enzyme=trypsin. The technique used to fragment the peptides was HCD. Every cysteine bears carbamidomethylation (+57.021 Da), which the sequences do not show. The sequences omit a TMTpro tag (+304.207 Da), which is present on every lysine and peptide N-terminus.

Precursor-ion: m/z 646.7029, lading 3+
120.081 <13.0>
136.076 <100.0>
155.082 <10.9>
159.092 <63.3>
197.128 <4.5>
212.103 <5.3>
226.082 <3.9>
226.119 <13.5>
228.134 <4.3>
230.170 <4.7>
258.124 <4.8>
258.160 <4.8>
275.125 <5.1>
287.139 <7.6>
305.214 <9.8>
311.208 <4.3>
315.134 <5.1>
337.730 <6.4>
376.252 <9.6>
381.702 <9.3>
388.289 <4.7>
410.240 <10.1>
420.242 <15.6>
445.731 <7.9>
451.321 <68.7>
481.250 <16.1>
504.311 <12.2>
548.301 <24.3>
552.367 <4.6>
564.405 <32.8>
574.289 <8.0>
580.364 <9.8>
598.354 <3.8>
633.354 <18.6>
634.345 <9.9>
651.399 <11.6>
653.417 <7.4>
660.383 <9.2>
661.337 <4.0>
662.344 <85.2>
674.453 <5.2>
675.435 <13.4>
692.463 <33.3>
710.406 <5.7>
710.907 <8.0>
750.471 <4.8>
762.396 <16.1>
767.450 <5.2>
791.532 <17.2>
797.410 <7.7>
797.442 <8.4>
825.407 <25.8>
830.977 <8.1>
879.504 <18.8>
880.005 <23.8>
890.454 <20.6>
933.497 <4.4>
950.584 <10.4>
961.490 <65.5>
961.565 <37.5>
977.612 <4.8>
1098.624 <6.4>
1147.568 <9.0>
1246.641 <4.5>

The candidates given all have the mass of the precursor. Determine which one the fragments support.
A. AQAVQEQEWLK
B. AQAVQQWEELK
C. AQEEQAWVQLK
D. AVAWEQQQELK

AQEEQAWVQLK, choice C. How many b and y ions does each candidate match? 5 for A, 4 for B, 13 for C and 3 for D.

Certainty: 99%
Fragment assignments: 451.321 = y(1) | 961.490 = b(6) | 159.092 = imm(W) | 692.463 = y(3) | 564.405 = y(2) | 890.454 = b(5) | 633.354 = b(3) | 791.532 = y(4) | 762.396 = b(4) | 675.435 = y(3)-NH3 | 504.311 = b(2) | 305.214 = whole tag | 376.252 = b(1) | 1147.568 = b(7) | 674.453 = y(3)-H2O | 977.612 = y(5) | 1246.641 = b(8) | 933.497 = a(6)